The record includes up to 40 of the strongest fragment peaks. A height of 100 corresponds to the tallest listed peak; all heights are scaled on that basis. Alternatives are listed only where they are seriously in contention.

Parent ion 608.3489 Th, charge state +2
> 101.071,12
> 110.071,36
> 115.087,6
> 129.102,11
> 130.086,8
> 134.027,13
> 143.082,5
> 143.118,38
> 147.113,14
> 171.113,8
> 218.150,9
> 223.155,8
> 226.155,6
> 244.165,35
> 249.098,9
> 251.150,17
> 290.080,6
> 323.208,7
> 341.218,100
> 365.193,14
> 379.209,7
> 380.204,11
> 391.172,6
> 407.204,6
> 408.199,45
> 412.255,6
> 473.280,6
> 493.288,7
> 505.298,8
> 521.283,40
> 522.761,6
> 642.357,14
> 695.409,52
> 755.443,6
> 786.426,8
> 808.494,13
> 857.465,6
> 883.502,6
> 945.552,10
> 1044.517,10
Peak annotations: immonium Q at 101.071; immonium H at 110.071; a1 at 115.087; y1-18 at 129.102; y1-17 at 130.086; b1 at 143.082; y1 at 147.113; int(HL-28) at 223.155; y2-18 at 226.155; y2 at 244.165; int(HL) at 251.150; y3-18 at 323.208; y3 at 341.218; int(QHL) at 379.209; a3 at 380.204; b3-17 at 391.172; b3 at 408.199; y4 at 412.255; y9^2+ at 473.280; a4 at 493.288; b4 at 521.283; y7 at 695.409; b7-18 at 786.426; y8 at 808.494; b8-18 at 857.465; y9 at 945.552
Leading candidate: (+43.01)-VQHLPVSAPPK
ID confidence: very high, 99%
PTMs: carbamylation on the N-terminus
Formula: C55H90N16O15
Calculated mass: 1214.6772 Da
Precursor mass error: +5.0 ppm
Taxon: Homo sapiens

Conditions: The sample comes from Homo sapiens. Sample details: clinical group: histologically normal; time: adult; material: heart; extract: basic reversed-phase peptide fractionation; method: basic reversed-phase fractionation, LTQ Orbitrap Velos; fraction: 08. Digestion was done with trypsin. The fragments were produced by HCD.